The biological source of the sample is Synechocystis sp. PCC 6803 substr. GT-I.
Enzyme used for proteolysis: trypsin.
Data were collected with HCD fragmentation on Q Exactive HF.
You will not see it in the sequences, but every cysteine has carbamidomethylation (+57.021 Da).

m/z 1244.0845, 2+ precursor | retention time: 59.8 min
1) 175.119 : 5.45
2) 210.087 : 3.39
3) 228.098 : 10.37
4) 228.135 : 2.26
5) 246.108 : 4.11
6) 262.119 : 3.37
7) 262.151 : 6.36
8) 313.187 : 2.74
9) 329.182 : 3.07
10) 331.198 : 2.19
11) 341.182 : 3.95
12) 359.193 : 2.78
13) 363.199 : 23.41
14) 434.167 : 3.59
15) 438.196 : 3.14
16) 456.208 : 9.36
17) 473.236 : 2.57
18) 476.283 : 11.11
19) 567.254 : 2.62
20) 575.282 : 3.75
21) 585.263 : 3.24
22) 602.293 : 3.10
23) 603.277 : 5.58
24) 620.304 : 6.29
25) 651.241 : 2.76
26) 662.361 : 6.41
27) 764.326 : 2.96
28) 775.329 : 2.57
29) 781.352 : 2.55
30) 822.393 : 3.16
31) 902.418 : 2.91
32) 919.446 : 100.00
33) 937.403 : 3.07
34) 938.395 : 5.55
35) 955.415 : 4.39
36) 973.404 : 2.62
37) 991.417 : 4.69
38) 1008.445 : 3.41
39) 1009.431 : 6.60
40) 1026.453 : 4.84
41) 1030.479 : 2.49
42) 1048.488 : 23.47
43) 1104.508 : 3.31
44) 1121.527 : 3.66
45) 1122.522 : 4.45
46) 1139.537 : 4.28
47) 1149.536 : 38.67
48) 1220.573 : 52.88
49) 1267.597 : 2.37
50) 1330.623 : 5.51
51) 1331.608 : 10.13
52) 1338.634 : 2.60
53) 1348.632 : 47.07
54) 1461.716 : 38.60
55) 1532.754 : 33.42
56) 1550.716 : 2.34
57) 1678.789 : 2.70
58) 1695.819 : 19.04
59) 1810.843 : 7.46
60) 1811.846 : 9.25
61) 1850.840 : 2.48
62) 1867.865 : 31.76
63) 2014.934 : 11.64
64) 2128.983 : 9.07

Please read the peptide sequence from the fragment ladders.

With m/z 1244.0845 and charge 2+, the precursor has a neutral mass of 2486.154 Da.

y series, C-terminal end first, starting from the mass of water plus a proton (19.018):
y1 175.119: +156.101 = R
y2 262.151: +87.032 = S
y3 363.199: +101.048 = T
y4 476.283: +113.084 = L/I
y5 662.361: +186.078 = W
y6 822.393: +160.032 = C(+57.02)
y7 919.446: +97.053 = P
y8 1048.488: +129.042 = E
y9 1149.536: +101.048 = T
y10 1220.573: +71.037 = A
y11 1348.632: +128.059 = Q
y12 1461.716: +113.084 = L/I
y13 1532.754: +71.038 = A
y14 1695.819: +163.065 = Y
y15 1810.843: +115.024 = D
y16 1867.865: +57.022 = G
y17 2014.934: +147.069 = F
y18 2128.983: +114.049 = N
Last y ion to whole peptide (MH+): 358.18 = residues not identified by this step

b series (read from the N-terminus; start 1.007, a proton):
b ion 246.108: +245.101 = a mass that would fit M + N
b ion 359.193: +113.085 = L/I
b ion 473.236: +114.043 = N
b ion 620.304: +147.068 = F
b ion 955.415: +335.111 = residues not identified by this step
b ion 1026.453: +71.038 = A
b ion 1139.537: +113.084 = L/I
b ion 1267.597: +128.060 = Q
b ion 1338.634: +71.037 = A

Reading, N- to C-terminus: {245.101}LNFGDYALQATEPCWLTSR (unresolved stretches are given as masses). L = Leu or Ile.

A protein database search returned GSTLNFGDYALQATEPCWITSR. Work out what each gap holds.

The gap of 245.101 is GST, calculated 245.101.
Its calculated mass is 2486.154 Da, and the precursor gives 2486.154.

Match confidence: high
Explained peaks: y1 at 175.119, b3-H2O at 228.098, internal-LN at 228.135, b3 at 246.108, internal-NF at 262.119, y2 at 262.151, internal-ALQ at 313.187, internal-TLN at 329.182, a4 at 331.198, b4-H2O at 341.182, b4 at 359.193, y3 at 363.199, internal-NFGD at 434.167, b5-NH3 at 456.208, b5 at 473.236, y4 at 476.283, b6-H2O at 602.293, b6-NH3 at 603.277, b6 at 620.304, y5 at 662.361, b8-NH3 at 775.329, y6 at 822.393, y7-NH3 at 902.418, y7 at 919.446, b9-H2O at 937.403, b9-NH3 at 938.395, b9 at 955.415, b10-H2O at 1008.445, b10-NH3 at 1009.431, b10 at 1026.453, y8-H2O at 1030.479, y8 at 1048.488, y19++ at 1121.527, b11 at 1139.537, y9 at 1149.536, y10 at 1220.573, b12 at 1267.597, y11-H2O at 1330.623, y11-NH3 at 1331.608, b13 at 1338.634, y11 at 1348.632, y12 at 1461.716, y13 at 1532.754, b15-H2O at 1550.716, y14-NH3 at 1678.789, y14 at 1695.819, y15 at 1810.843, y15 isotope at 1811.846, y16-NH3 at 1850.840, y16 at 1867.865, y17 at 2014.934, y18 at 2128.983